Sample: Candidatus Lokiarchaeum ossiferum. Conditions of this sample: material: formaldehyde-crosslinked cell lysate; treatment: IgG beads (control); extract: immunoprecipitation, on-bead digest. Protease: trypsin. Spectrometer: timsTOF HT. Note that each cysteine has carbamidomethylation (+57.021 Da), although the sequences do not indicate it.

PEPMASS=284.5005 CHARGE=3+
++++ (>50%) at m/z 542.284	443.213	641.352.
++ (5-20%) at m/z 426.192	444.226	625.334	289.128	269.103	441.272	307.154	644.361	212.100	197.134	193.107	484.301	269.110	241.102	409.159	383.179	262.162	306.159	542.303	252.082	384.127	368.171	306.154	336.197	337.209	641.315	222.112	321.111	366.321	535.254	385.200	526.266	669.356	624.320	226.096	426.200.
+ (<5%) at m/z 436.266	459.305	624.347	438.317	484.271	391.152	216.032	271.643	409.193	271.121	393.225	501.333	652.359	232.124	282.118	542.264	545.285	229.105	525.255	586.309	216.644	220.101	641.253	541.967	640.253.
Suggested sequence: IPVVHMR [fairly high, 95%]
Mods: none; Intensity explained: 51%; Bond coverage: 4 of 6; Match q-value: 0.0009; Protein: DUF11 domain-containing protein (NEF87_004105, A0ABY6HWE5); Protein's organism: Candidatus Lokiarchaeum; Precursor neutral mass: 850.480 Da; Residues the ladder does not order: I1-P2, M6-R7
Identified fragments: 222.112 y3++, 269.103 int(HM), 271.643 y4++, 289.128 y2-NH3, 306.159 y2, 368.171 int(VHM), 426.192 y3-NH3, 443.213 y3, 525.255 y4-NH3, 542.284 y4, 624.320 y5-NH3, 641.352 y5